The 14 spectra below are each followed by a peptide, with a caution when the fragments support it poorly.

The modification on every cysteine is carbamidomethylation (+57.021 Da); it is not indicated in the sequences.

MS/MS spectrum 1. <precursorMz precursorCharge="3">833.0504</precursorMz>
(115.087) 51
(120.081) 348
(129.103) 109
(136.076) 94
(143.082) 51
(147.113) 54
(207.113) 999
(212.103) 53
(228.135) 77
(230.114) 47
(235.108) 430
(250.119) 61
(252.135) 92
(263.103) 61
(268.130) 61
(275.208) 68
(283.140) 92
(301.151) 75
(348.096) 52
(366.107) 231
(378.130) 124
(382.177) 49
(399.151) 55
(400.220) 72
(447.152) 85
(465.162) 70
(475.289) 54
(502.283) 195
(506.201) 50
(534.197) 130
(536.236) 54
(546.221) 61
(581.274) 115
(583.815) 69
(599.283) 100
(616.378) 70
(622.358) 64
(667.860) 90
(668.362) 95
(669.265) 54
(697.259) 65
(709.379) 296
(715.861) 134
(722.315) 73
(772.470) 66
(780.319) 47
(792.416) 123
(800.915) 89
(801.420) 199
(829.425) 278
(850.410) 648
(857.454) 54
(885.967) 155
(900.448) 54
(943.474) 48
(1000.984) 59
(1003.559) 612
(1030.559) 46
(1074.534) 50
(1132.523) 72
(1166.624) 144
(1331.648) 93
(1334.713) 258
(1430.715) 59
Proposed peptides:
1. SFFDDSVPST[+79.9663]PAYPGNLFAEKK, 0.95
Backbone bonds with an ion: 10 of 21
Peak identities: [(147.113, "y1 +K"), (275.208, "y2 +K"), (475.289, "y4 +AE"), (622.358, "y5 +F"), (1003.559, "y9"), (502.283, "y9 2+"), (1166.624, "y10 +Y"), (583.815, "y10 2+"), (1334.713, "y12 +PA"), (667.860, "y12 2+"), (850.410, "y15 2+ +PST[+79.9663]"), (235.108, "b2 +SF"), (382.177, "b3 +F"), (129.103, "y1-H2O"), (709.379, "y13-H3PO4 2+"), (801.420, "y15-H3PO4 2+"), (780.319, "b7-H2O"), (207.113, "a2"), (228.135, "internal-NL"), (263.103, "internal-FD"), (348.096, "internal-PST[+79.9663]-H2O"), (366.107, "internal-PST[+79.9663]"), (378.130, "internal-FDD"), (465.162, "internal-FDDS"), (534.197, "internal-PST[+79.9663]PA"), (697.259, "internal-PST[+79.9663]PAY"), (120.081, "imm(F)"), (136.076, "imm(Y)"), (668.362, "y12 2+ iso1")]

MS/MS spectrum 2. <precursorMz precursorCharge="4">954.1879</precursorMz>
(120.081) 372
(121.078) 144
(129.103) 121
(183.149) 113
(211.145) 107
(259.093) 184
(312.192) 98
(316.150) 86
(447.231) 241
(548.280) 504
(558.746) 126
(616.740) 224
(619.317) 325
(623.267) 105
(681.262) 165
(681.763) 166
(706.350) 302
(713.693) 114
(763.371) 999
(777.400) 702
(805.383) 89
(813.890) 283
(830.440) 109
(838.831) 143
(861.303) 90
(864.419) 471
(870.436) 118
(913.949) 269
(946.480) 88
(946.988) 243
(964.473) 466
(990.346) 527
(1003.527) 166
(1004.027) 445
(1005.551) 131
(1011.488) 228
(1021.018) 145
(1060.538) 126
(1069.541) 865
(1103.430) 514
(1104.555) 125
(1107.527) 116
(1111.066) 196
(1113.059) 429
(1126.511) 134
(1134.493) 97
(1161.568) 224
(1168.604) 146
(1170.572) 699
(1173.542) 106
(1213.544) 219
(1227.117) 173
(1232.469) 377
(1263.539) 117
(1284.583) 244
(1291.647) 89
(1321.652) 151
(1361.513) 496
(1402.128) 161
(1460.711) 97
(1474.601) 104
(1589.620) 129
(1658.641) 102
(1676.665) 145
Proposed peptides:
1. KGY[+79.9663]TSDEELEELDSPLTSIVDKASDFTGSATSNAR, 0.98
Backbone bonds with an ion: 23 of 34
Peak identities: [(447.231, "y4"), (548.280, "y5 +T"), (619.317, "y6 +A"), (706.350, "y7 +S"), (763.371, "y8 +G"), (864.419, "y9 +T"), (1011.488, "y10 +F"), (1126.511, "y11 +D"), (1213.544, "y12 +S"), (1284.583, "y13 +A"), (813.890, "y16 2+ +VDK"), (870.436, "y17 2+ +I"), (913.949, "y18 2+ +S"), (964.473, "y19 2+ +T"), (1021.018, "y20 2+ +L"), (1069.541, "y21 2+ +P"), (1113.059, "y22 2+ +S"), (1170.572, "y23 2+ +D"), (1227.117, "y24 2+ +L"), (861.303, "b7"), (990.346, "b8 +E"), (1103.430, "b9 +L"), (1232.469, "b10 +E"), (616.740, "b10 2+"), (1361.513, "b11 +E"), (681.262, "b11 2+"), (1474.601, "b12 +L"), (1589.620, "b13 +D"), (1676.665, "b14 +S"), (838.831, "b14 2+"), (1402.128, "b25 2+"), (805.383, "y16-NH3 2+"), (1060.538, "y21-H2O 2+"), (1161.568, "y23-H2O 2+"), (1658.641, "b14-H2O"), (183.149, "internal-PL-CO"), (211.145, "internal-PL"), (259.093, "internal-EE"), (312.192, "internal-PLT"), (316.150, "internal-LDS"), (120.081, "imm(F)"), (681.763, "b11 2+ iso1")]

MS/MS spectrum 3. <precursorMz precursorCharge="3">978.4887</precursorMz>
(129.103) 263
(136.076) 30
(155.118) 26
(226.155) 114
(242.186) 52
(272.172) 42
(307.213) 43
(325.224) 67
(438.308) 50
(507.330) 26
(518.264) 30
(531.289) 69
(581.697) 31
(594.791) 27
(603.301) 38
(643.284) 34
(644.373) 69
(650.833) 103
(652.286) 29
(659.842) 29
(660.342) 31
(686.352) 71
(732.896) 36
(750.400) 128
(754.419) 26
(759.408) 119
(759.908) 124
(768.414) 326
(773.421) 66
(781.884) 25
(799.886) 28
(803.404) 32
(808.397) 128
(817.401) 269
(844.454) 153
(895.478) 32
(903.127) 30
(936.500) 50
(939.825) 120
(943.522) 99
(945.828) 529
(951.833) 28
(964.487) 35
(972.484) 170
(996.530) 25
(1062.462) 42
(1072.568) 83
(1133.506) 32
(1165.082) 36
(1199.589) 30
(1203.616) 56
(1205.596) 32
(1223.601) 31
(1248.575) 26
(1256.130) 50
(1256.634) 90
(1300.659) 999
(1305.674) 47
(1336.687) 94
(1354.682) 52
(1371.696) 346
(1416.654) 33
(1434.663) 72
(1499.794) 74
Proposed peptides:
1. KPVLS[+79.9663]NNNDASTLKAPMEVAEITSAPR, 0.99
Backbone bonds with an ion: 17 of 26 | Taxon: Arabidopsis thaliana
Peak identities: [(272.172, "y2 +PR"), (531.289, "y5 +TSA"), (644.373, "y6 +I"), (773.421, "y7 +E"), (844.454, "y8 +A"), (943.522, "y9 +V"), (1072.568, "y10 +E"), (1203.616, "y11 +M"), (1300.659, "y12 +P"), (650.833, "y12 2+"), (1371.696, "y13 +A"), (686.352, "y13 2+"), (1499.794, "y14 +K"), (750.400, "y14 2+"), (936.500, "y18 2+"), (1165.082, "y22 2+"), (1248.575, "y23 2+ +S[+79.9663]"), (226.155, "b2 +KP"), (325.224, "b3 +V"), (438.308, "b4 +L"), (1062.462, "b9"), (1133.506, "b10 +A"), (1434.663, "b13 +STL"), (781.884, "b14 2+ +K"), (817.401, "b15 2+ +A"), (1199.589, "y23-H3PO4 2+"), (1256.130, "y24-H3PO4 2+"), (1305.674, "y25-H3PO4 2+"), (307.213, "b3-H2O"), (507.330, "b5-H3PO4"), (964.487, "b9-H3PO4"), (518.264, "b10-H3PO4 2+"), (1223.601, "b12-H3PO4"), (652.286, "b12-H2O 2+"), (1336.687, "b13-H3PO4"), (1416.654, "b13-H2O"), (732.896, "b14-H3PO4 2+"), (768.414, "b15-H3PO4 2+"), (808.397, "b15-H2O 2+"), (945.828, "precursor-H3PO4 3+"), (972.484, "precursor-H2O 3+"), (242.186, "internal-LK"), (1256.634, "y24-H3PO4 2+ iso1")]

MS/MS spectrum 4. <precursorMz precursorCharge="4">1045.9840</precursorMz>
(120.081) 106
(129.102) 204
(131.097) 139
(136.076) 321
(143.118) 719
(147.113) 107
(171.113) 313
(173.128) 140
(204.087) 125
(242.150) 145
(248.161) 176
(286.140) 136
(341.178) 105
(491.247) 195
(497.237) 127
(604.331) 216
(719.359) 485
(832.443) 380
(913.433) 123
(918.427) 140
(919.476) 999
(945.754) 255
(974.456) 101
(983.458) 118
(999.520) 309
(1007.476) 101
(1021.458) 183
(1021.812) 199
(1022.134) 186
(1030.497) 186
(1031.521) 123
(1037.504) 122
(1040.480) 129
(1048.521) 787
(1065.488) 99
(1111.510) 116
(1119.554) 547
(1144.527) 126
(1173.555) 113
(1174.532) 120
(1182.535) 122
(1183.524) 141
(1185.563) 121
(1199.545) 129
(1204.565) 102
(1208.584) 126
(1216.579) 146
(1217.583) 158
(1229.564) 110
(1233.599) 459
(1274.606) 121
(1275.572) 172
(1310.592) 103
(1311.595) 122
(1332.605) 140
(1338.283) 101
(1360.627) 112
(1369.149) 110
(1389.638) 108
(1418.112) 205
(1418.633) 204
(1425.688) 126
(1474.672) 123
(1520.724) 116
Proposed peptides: not identified

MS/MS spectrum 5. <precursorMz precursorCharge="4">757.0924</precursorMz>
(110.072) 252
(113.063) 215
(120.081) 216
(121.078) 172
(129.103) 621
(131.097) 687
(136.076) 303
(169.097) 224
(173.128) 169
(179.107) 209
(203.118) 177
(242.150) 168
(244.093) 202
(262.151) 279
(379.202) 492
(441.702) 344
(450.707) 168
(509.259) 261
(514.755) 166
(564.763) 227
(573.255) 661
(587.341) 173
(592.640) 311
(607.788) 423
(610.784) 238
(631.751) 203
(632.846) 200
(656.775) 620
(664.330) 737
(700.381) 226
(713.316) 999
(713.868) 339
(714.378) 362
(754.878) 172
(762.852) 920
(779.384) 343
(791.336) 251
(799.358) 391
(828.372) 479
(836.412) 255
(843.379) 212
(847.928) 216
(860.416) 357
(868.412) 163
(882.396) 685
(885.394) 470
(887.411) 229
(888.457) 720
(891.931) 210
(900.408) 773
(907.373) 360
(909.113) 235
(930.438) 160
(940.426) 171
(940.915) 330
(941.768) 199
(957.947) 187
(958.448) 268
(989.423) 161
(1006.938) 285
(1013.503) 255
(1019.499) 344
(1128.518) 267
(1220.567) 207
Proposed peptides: not identified

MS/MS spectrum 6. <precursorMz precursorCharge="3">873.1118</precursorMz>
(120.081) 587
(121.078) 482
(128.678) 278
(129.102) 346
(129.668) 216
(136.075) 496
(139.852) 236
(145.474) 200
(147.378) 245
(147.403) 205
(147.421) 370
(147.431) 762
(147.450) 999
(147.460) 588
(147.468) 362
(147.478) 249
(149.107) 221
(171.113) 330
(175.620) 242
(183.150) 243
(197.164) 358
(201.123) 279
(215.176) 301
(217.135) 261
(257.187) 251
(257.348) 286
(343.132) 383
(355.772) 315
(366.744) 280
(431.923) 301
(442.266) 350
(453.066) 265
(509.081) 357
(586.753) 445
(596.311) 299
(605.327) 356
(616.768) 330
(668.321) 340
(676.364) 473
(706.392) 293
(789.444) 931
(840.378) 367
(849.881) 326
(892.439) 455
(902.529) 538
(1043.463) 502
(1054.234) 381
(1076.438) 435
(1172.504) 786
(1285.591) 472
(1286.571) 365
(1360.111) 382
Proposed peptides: unidentified

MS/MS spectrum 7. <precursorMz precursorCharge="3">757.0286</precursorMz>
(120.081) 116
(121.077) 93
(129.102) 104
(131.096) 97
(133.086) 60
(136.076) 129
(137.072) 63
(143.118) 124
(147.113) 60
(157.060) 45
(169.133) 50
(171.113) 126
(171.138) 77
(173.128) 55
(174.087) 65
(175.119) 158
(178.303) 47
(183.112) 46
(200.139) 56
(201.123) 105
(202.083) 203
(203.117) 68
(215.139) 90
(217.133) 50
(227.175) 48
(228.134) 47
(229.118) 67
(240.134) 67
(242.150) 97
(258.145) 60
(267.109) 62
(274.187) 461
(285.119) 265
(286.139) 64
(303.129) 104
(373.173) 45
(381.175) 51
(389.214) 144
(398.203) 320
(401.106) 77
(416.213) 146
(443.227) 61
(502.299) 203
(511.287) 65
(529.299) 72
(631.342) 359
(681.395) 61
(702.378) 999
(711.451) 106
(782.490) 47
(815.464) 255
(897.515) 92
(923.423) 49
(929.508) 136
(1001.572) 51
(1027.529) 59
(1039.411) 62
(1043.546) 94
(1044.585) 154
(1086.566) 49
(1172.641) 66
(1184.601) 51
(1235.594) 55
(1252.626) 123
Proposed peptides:
1. NSTLLGLDSSS[+79.9663]ANNLAELDVR, 0.40
2. NSTLLGLDSS[+79.9663]SANNLAELDVR, 0.30
3. NSTLLGLDS[+79.9663]SSANNLAELDVR, 0.30
Same sequence; the site is what is uncertain.
Taxon: Arabidopsis thaliana
Peak identities (best match): [(175.119, "y1 +R"), (274.187, "y2 +V"), (389.214, "y3 +D"), (502.299, "y4 +L"), (631.342, "y5 +E"), (702.378, "y6 +A"), (815.464, "y7 +L"), (929.508, "y8 +N"), (1043.546, "y9 +N"), (202.083, "b2 +NS"), (303.129, "b3 +T"), (416.213, "b4 +L"), (529.299, "b5 +L"), (285.119, "b3-H2O"), (398.203, "b4-H2O"), (511.287, "b5-H2O"), (681.395, "b7-H2O"), (174.087, "a2"), (143.118, "internal-LG-CO"), (171.113, "internal-LG"), (200.139, "internal-NL-CO"), (201.123, "internal-LD-CO"), (215.139, "internal-TL"), (227.175, "internal-LL"), (228.134, "internal-NL"), (229.118, "internal-LD"), (286.139, "internal-GLD"), (373.173, "internal-GLDS")]

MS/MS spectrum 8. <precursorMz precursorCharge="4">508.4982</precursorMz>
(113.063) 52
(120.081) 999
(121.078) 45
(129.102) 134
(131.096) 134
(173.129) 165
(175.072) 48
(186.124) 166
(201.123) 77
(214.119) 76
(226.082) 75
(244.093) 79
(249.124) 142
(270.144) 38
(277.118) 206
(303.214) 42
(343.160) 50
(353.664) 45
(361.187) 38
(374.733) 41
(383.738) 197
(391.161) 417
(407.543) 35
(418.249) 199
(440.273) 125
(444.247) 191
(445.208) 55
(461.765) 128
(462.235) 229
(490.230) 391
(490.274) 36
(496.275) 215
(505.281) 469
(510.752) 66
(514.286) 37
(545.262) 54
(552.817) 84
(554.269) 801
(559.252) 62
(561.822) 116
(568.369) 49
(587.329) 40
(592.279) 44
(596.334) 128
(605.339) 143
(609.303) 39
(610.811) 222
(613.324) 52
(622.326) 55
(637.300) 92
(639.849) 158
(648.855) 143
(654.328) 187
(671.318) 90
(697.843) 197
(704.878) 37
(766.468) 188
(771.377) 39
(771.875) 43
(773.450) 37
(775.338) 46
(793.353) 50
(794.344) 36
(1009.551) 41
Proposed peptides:
1. FENVFSSISSS[+79.9663]PTKHRK, 0.95
Backbone bonds with an ion: 12 of 16
Peak identities: [(303.214, "y2 +RK"), (440.273, "y3 +H"), (568.369, "y4 +K"), (766.468, "y6 +PT"), (383.738, "y6 2+"), (510.752, "y8 2+ +SS[+79.9663]"), (554.269, "y9 2+ +S"), (610.811, "y10 2+ +I"), (407.543, "y10 3+"), (654.328, "y11 2+ +S"), (697.843, "y12 2+ +S"), (771.377, "y13 2+ +F"), (277.118, "b2 +FE"), (391.161, "b3 +N"), (490.230, "b4 +V"), (637.300, "b5 +F"), (129.102, "y1-H2O"), (374.733, "y6-H2O 2+"), (418.249, "y7-H3PO4 2+"), (461.765, "y8-H3PO4 2+"), (1009.551, "y9-H3PO4"), (505.281, "y9-H3PO4 2+"), (545.262, "y9-H2O 2+"), (561.822, "y10-H3PO4 2+"), (605.339, "y11-H3PO4 2+"), (648.855, "y12-H3PO4 2+"), (793.353, "b7-H2O"), (249.124, "a2"), (462.235, "a4"), (609.303, "a5"), (173.129, "internal-SI-CO"), (175.072, "internal-SS"), (186.124, "internal-NV-CO"), (201.123, "internal-SI"), (214.119, "internal-NV"), (226.082, "internal-EN-H2O"), (244.093, "internal-EN"), (343.160, "internal-ENV"), (361.187, "internal-NVF"), (120.081, "imm(F)"), (771.875, "y13 2+ iso1"), (794.344, "b7-H2O iso1")]

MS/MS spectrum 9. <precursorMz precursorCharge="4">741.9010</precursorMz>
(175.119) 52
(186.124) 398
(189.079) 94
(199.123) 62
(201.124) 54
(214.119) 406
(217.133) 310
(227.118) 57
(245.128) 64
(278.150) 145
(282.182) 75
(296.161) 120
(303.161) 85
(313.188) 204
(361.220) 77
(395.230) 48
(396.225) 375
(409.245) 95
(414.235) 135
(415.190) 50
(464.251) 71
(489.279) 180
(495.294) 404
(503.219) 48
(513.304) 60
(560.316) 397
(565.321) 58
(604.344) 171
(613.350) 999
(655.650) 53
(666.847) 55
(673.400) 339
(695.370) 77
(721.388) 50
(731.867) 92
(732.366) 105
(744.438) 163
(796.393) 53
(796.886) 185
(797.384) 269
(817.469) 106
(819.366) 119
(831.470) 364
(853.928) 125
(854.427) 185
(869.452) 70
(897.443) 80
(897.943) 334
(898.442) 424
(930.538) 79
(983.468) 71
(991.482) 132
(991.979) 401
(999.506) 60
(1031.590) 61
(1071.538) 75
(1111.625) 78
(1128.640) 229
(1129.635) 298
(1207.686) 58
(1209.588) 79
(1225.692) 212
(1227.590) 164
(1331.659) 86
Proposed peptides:
1. NVVTVPTVKS[+79.9663]PEPPTLPPTVSAIAQSVR, 0.90
2. NVVTVPT[+79.9663]VKSPEPPTLPPTVSAIAQSVR, 0.05
Same sequence; the site is what is uncertain.
Backbone bonds with an ion: 16 of 27 | Taxon: Arabidopsis thaliana
Peak identities (best match): [(175.119, "y1 +R"), (361.220, "y3 +SV"), (489.279, "y4 +Q"), (560.316, "y5 +A"), (673.400, "y6 +I"), (744.438, "y7 +A"), (831.470, "y8 +S"), (930.538, "y9 +V"), (1031.590, "y10 +T"), (1128.640, "y11 +P"), (1225.692, "y12 +P"), (613.350, "y12 2+"), (817.469, "y16 2+"), (214.119, "b2 +NV"), (313.188, "b3 +V"), (414.235, "b4 +T"), (513.304, "b5 +V"), (1331.659, "b12"), (1207.686, "y12-H2O"), (604.344, "y12-H2O 2+"), (296.161, "b3-NH3"), (396.225, "b4-H2O"), (495.294, "b5-H2O"), (186.124, "a2"), (201.124, "internal-VT"), (395.230, "internal-PPTV"), (409.245, "internal-PPTL"), (1129.635, "y11 iso1")]

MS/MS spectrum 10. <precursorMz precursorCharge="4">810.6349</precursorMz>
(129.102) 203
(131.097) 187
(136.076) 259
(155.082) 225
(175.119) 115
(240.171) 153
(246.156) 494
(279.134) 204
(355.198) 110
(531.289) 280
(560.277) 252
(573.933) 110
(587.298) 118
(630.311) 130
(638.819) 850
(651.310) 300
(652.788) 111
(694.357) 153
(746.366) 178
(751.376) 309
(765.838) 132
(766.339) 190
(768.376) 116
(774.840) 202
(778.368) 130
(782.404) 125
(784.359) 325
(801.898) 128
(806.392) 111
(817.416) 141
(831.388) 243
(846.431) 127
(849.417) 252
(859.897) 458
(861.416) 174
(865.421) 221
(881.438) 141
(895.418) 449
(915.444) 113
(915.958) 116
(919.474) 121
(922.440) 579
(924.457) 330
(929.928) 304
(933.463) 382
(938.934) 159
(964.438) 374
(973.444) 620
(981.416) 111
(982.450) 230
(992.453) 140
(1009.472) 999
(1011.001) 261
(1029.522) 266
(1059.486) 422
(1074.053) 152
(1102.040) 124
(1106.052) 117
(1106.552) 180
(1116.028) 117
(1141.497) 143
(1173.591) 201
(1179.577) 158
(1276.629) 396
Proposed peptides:
1. ATEREGAS[+79.9663]PSRPASALGASSPGISGNGYGLDAR, 0.85
2. AT[+79.9663]EREGASPSRPASALGASSPGISGNGYGLDAR, 0.05
Same sequence; the site is what is uncertain.
Backbone bonds with an ion: 16 of 32 | Taxon: Arabidopsis thaliana
Peak identities (best match): [(175.119, "y1 +R"), (246.156, "y2 +A"), (531.289, "y5 +GLD"), (694.357, "y6 +Y"), (751.376, "y7 +G"), (865.421, "y8 +N"), (922.440, "y9 +G"), (1009.472, "y10 +S"), (1179.577, "y12 +GI"), (1276.629, "y13 +P"), (638.819, "y13 2+"), (846.431, "y18 2+"), (774.840, "b15 2+"), (831.388, "b16 2+ +L"), (859.897, "b17 2+ +G"), (895.418, "b18 2+ +A"), (938.934, "b19 2+ +S"), (982.450, "b20 2+ +S"), (1059.486, "b22 2+ +PG"), (1116.028, "b23 2+ +I"), (992.453, "y10-NH3"), (630.311, "y13-NH3 2+"), (155.082, "b2-H2O"), (784.359, "b8-H3PO4"), (765.838, "b15-H2O 2+"), (766.339, "b15-NH3 2+"), (782.404, "b16-H3PO4 2+"), (929.928, "b19-H2O 2+"), (933.463, "b20-H3PO4 2+"), (973.444, "b20-H2O 2+"), (355.198, "internal-SPGI"), (136.076, "imm(Y)")]

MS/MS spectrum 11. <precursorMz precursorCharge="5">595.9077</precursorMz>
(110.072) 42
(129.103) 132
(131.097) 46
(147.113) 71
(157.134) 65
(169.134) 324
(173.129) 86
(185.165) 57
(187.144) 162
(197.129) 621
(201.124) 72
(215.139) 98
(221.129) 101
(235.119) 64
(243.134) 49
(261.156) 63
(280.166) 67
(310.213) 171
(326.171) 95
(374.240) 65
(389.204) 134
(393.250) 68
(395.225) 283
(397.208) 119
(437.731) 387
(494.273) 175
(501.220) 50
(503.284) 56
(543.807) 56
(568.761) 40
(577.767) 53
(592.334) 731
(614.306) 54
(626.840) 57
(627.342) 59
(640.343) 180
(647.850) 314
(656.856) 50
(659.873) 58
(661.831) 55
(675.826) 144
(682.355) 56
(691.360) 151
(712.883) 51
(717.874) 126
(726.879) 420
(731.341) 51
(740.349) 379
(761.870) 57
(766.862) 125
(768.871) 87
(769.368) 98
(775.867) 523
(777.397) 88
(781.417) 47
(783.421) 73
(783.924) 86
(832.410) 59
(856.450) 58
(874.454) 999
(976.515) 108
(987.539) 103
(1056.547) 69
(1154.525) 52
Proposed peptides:
1. LSSKLS[+79.9663]GYHTPVEAIEPVIPHHELGGK, 0.40
2. LSS[+79.9663]KLSGYHTPVEAIEPVIPHHELGGK, 0.25
3. LSSKLSGYHT[+79.9663]PVEAIEPVIPHHELGGK, 0.25
4. LS[+79.9663]SKLSGYHTPVEAIEPVIPHHELGGK, 0.05
Same sequence; the site is what is uncertain.
Taxon: Arabidopsis thaliana
Peak identities (best match): [(147.113, "y1 +K"), (261.156, "y3 +GG"), (374.240, "y4 +L"), (503.284, "y5 +E"), (640.343, "y6 +H"), (777.397, "y7 +H"), (389.204, "y7 2+"), (874.454, "y8 +P"), (437.731, "y8 2+"), (987.539, "y9 +I"), (494.273, "y9 2+"), (543.807, "y10 2+ +V"), (592.334, "y11 2+ +P"), (395.225, "y11 3+"), (656.856, "y12 2+ +E"), (201.124, "b2 +LS"), (1154.525, "b10"), (577.767, "b10 2+"), (675.826, "b12 2+ +PV"), (740.349, "b13 2+ +E"), (775.867, "b14 2+ +A"), (832.410, "b15 2+ +I"), (129.103, "y1-H2O"), (856.450, "y8-H2O"), (647.850, "y12-H2O 2+"), (1056.547, "b10-H3PO4"), (568.761, "b10-H2O 2+"), (626.840, "b12-H3PO4 2+"), (691.360, "b13-H3PO4 2+"), (731.341, "b13-H2O 2+"), (726.879, "b14-H3PO4 2+"), (766.862, "b14-H2O 2+"), (783.421, "b15-H3PO4 2+"), (173.129, "a2"), (169.134, "internal-PV-CO"), (197.129, "internal-PV"), (215.139, "internal-IE-CO"), (235.119, "internal-PH"), (243.134, "internal-IE"), (310.213, "internal-PVI"), (326.171, "internal-PVE"), (397.208, "internal-PVEA"), (501.220, "internal-PHHE"), (614.306, "internal-PHHEL"), (110.072, "imm(H)"), (627.342, "b12-H3PO4 2+ iso1"), (783.924, "b15-H3PO4 2+ iso1")]

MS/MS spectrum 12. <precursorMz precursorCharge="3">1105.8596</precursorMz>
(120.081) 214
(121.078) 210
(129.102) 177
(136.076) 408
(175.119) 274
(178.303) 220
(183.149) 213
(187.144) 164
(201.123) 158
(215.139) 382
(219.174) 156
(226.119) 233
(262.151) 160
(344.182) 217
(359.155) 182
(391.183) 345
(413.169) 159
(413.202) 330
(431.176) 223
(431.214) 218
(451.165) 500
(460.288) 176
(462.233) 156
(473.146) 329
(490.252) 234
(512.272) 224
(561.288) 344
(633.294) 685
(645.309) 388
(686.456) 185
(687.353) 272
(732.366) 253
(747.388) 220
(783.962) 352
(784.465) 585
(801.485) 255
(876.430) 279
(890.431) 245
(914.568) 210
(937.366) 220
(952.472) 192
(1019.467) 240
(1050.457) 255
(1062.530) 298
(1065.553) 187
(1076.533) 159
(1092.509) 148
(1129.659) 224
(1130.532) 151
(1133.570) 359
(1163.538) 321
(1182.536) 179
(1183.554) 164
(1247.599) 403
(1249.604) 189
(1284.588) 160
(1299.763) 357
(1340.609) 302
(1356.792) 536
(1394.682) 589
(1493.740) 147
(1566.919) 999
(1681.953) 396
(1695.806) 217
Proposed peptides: unidentified

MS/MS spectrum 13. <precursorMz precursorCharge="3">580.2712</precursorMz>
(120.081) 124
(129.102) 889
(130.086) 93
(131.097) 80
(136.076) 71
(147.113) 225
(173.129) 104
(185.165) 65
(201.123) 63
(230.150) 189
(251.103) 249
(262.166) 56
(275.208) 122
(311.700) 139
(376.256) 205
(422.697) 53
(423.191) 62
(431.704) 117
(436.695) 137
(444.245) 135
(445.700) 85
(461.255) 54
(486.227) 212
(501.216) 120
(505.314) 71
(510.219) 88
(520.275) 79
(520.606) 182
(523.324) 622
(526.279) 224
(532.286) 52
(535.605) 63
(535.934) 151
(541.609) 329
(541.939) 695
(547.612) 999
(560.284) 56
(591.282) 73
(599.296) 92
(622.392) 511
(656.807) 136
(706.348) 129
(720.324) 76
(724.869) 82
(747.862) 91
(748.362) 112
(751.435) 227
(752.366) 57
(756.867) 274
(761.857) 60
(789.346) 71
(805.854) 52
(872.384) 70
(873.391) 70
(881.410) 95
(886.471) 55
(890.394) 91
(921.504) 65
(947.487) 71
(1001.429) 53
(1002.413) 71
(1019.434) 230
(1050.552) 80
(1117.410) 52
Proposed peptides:
1. KTVDM[+15.9949]ES[+79.9663]TEVFTKK, 0.85
2. KTVDM[+15.9949]EST[+79.9663]EVFTKK, 0.15
Same sequence; the site is what is uncertain.
Backbone bonds with an ion: 11 of 13
Peak identities (best match): [(147.113, "y1 +K"), (275.208, "y2 +K"), (376.256, "y3 +T"), (523.324, "y4 +F"), (262.166, "y4 2+"), (622.392, "y5 +V"), (311.700, "y5 2+"), (751.435, "y6 +E"), (805.854, "y13 2+"), (230.150, "b2 +KT"), (444.245, "b4 +VD"), (591.282, "b5 +M[+15.9949]"), (720.324, "b6 +E"), (1117.410, "b9 +S[+79.9663]TE"), (129.102, "y1-H2O"), (130.086, "y1-NH3"), (505.314, "y4-H2O"), (921.504, "y8-H3PO4"), (461.255, "y8-H3PO4 2+"), (1050.552, "y9-H3PO4"), (599.296, "y10-H3PO4 2+"), (656.807, "y11-H3PO4 2+"), (706.348, "y12-H3PO4 2+"), (756.867, "y13-H3PO4 2+"), (789.346, "b7-H3PO4"), (890.394, "b8-H3PO4"), (445.700, "b8-H3PO4 2+"), (1019.434, "b9-H3PO4"), (510.219, "b9-H3PO4 2+"), (747.862, "b13-H3PO4 2+"), (547.612, "precursor-H3PO4 3+"), (173.129, "internal-TV-CO"), (201.123, "internal-TV"), (120.081, "imm(F)"), (748.362, "b13-H3PO4 2+ iso1")]

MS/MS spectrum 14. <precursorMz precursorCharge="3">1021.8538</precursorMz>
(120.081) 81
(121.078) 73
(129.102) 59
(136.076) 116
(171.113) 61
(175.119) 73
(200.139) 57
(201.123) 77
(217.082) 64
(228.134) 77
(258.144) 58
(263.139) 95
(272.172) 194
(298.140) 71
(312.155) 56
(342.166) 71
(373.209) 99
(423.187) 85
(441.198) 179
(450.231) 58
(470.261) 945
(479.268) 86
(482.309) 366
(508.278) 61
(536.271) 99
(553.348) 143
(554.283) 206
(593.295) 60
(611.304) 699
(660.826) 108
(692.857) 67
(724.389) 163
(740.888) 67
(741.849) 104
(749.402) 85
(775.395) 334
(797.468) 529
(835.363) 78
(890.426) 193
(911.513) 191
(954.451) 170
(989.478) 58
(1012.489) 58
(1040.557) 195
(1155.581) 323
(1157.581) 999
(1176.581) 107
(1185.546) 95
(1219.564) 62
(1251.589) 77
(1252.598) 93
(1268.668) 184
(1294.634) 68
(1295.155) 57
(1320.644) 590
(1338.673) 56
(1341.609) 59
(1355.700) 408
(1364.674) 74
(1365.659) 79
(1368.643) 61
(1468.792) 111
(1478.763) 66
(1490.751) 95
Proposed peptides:
1. LGSSSS[+79.9663]VSLDKNINLLSLDENPFAPIPR, 0.30
2. LGSSS[+79.9663]SVSLDKNINLLSLDENPFAPIPR, 0.25
3. LGSSSSVS[+79.9663]LDKNINLLSLDENPFAPIPR, 0.20
4. LGSS[+79.9663]SSVSLDKNINLLSLDENPFAPIPR, 0.20
Same sequence; the site is what is uncertain.
Taxon: Arabidopsis thaliana
Peak identities (best match): [(175.119, "y1 +R"), (272.172, "y2 +P"), (482.309, "y4 +PI"), (553.348, "y5 +A"), (797.468, "y7 +PF"), (911.513, "y8 +N"), (1040.557, "y9 +E"), (1155.581, "y10 +D"), (1268.668, "y11 +L"), (1355.700, "y12 +S"), (1468.792, "y13 +L"), (171.113, "b2 +LG"), (258.144, "b3 +S"), (1368.643, "b13"), (741.849, "b14 2+ +N"), (1338.673, "y12-NH3"), (1157.581, "b12-H3PO4"), (692.857, "b14-H3PO4 2+"), (749.402, "b15-H3PO4 2+"), (200.139, "internal-NI-CO"), (201.123, "internal-SL"), (228.134, "internal-NI"), (120.081, "imm(F)")]

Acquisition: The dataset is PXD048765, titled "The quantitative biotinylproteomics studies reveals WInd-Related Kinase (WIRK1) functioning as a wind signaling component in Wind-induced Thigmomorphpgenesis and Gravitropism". Sample origin: Arabidopsis thaliana. Instrument = Orbitrap Fusion Lumos.